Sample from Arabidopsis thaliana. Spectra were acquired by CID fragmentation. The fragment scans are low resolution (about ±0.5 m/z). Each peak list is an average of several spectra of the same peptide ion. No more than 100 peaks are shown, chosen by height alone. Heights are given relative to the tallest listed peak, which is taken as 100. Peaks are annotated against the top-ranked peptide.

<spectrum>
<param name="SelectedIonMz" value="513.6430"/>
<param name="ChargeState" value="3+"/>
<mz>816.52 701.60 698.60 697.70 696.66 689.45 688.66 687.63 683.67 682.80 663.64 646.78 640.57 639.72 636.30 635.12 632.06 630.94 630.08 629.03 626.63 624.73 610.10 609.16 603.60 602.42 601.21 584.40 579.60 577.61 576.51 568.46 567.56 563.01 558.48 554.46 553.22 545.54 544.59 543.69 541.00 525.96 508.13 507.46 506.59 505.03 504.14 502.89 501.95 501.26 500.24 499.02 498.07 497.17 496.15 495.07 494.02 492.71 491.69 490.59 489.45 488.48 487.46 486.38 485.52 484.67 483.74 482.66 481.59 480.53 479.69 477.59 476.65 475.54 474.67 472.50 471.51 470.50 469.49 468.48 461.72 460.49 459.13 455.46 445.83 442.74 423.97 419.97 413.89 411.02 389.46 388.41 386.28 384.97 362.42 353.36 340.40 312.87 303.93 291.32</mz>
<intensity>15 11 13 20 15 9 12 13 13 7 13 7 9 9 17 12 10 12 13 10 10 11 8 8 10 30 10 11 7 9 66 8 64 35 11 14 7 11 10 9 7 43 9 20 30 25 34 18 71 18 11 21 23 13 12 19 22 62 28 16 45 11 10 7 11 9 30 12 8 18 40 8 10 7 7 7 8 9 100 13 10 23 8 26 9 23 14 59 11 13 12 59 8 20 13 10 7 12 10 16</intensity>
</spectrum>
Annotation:
m/z 469.49: b_8^2+
m/z 576.51: b_10^2+
m/z 567.56: b_10-18^2+
m/z 419.97: b_7^2+
m/z 388.41: y_2
m/z 489.45: y_3
m/z 525.96: b_9^2+
m/z 602.42: y_4
m/z 490.59: y_3 isotope
m/z 291.32: y_1
m/z 816.52: y_6
m/z 362.42: b_6^2+
m/z 389.46: y_2 isotope
m/z 701.60: y_5
m/z 603.60: y_4 isotope
m/z 386.28: b_3
Putative peptide: (+144.10)-AGIHTVDVLTPK(+144.10) (prob. 0.99)
PTMs: an iTRAQ 4-plex tag on the N-terminus and an iTRAQ 4-plex tag on K12
Share of listed intensity explained: 31%
Backbone bonds with an ion: 7 of 11